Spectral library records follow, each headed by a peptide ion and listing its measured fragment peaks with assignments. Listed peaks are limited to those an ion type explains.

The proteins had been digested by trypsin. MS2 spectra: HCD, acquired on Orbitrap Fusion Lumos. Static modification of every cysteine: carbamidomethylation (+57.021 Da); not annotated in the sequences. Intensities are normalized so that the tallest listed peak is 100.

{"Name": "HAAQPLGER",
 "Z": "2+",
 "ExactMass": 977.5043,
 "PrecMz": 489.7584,
 "mz": [101.071,110.071,112.087,158.091,175.118,181.108,209.103,262.129,280.140,344.155,361.183,380.204,408.198,480.754,554.293,571.319,699.377,770.414,841.451],
 "intensity": [2.1,68.8,2.2,2.1,17.6,31.2,71.9,13.6,9.9,3.5,4.6,4.4,13.7,17.8,4.8,34.4,17.4,100.0,70.6],
 "assignment": ["immonium Q","immonium H","immonium R-NH3","y(1)-NH3","y(1)","a(2)","b(2)","b(3)-H2O","b(3)","y(3)-NH3","y(3)","a(4)","b(4)","precursor-H2O^2","y(5)-NH3","y(5)","y(6)","y(7)","y(8)"]}
Estimated confidence: 0.99

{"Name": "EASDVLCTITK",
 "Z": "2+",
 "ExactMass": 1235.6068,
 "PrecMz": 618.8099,
 "mz": [129.102,130.086,147.113,173.092,183.076,201.087,385.132,622.324,735.406,834.468,949.504,1036.529],
 "intensity": [85.2,24.5,64.1,49.0,32.1,35.4,64.8,100.0,95.1,35.9,42.5,48.1],
 "assignment": ["y(1)-H2O","y(1)-NH3","y(1)","a(2)","b(2)-H2O","b(2)","b(4)-H2O","y(5)","y(6)","y(7)","y(8)","y(9)"]}
Estimated confidence: 0.99

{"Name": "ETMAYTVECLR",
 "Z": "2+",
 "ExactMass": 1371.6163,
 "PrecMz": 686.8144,
 "mz": [136.075,175.089,175.119,203.084,203.102,205.100,207.112,213.087,231.097,233.095,235.107,237.123,265.118,271.176,288.202,304.132,318.145,336.155,344.127,362.137,366.147,405.179,415.164,431.206,433.174,448.233,461.725,467.196,470.731,497.244,559.265,560.249,562.763,568.241,577.275,578.227,596.239,676.344,679.274,759.382,777.391,922.443,940.453,993.480,1011.490,1142.530],
 "intensity": [10.4,4.6,8.1,3.9,7.3,2.8,2.6,21.8,11.1,2.9,2.2,1.9,2.8,1.2,3.0,3.5,1.6,1.4,42.4,11.5,1.6,2.1,20.3,2.7,7.2,12.1,2.1,1.5,2.3,1.9,1.3,1.4,1.5,1.4,31.0,3.0,1.5,36.0,2.5,2.1,100.0,7.2,92.1,4.8,58.9,25.8],
 "assignment": ["immonium Y","internal MA-CO","y(1)","internal MA","a(2)","internal TM-CO","internal AY-CO","b(2)-H2O","b(2)","internal TM","internal AY","internal YT-CO","internal YT","y(2)-NH3","y(2)","internal TMA","internal AYT-H2O","internal AYT","b(3)-H2O","b(3)","internal MAY","a(4)","b(4)-H2O","y(3)-NH3","b(4)","y(3)","y(7)-H2O^2","internal TMAY","y(7)^2","y(8)-H2O^2","y(4)-H2O","y(4)-NH3","y(9)-H2O^2","a(5)","y(4)","b(5)-H2O","b(5)","y(5)","b(6)-H2O","y(6)-H2O","y(6)","y(7)-H2O","y(7)","y(8)-H2O","y(8)","y(9)"]}
Estimated confidence: 0.99

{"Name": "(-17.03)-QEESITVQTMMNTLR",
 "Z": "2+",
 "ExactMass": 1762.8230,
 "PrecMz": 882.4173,
 "mz": [175.118,241.082,352.113,370.125,439.145,457.156,503.293,552.232,634.332,653.279,671.286,752.348,765.368,866.423,994.478,1093.547,1177.561,1194.594],
 "intensity": [14.5,20.1,17.4,22.9,52.3,27.5,14.5,16.9,19.5,40.4,16.4,13.3,22.1,38.8,100.0,49.2,12.8,83.1],
 "assignment": ["y(1)","b(2)","b(3)-H2O","b(3)","b(4)-H2O","b(4)","y(4)","b(5)-H2O","y(5)","b(6)-H2O","b(6)","b(7)-H2O","y(6)","y(7)","y(8)","y(9)","y(10)-NH3","y(10)"]}
Estimated confidence: 0.99